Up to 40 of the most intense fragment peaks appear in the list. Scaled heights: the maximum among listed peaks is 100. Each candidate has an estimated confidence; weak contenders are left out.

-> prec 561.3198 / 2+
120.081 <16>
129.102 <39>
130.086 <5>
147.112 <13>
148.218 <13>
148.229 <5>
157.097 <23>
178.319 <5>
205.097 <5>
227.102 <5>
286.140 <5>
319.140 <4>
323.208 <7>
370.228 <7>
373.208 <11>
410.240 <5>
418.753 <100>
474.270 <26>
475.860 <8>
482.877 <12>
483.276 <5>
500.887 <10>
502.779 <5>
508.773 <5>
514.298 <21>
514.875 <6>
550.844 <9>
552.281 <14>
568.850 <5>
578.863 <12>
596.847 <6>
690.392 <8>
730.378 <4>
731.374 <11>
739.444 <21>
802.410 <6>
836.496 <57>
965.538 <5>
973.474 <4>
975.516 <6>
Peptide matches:
1. GVEPPKPAAQK - high, 98%
Mods: none
Elemental formula: C50H84N14O15
Calculated mass: 1120.6241 Da
Precursor error: +0.9 ppm
Share of listed intensity explained: 65%
Fragment ions: 147.112 is y1, 514.298 is y5, 739.444 is y7, 370.228 is y7^2, 836.496 is y8, 418.753 is y8^2, 965.538 is y9, 483.276 is y9^2, 157.097 is b2, 286.140 is b3, 975.516 is b10, 130.086 is y1-NH3, 410.240 is y8-NH3^2, 474.270 is y9-H2O^2, 129.102 is a2, 227.102 is internal-EP, 323.208 is internal-PPK

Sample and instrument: Species in the dataset: Yarrowia lipolytica and Rhodotorula toruloides. Sample conditions: strain: IFO0880; material: cells; method: label-free data-dependent acquisition, Orbitrap Fusion Lumos. Digest: trypsin. The method of fragmentation was HCD.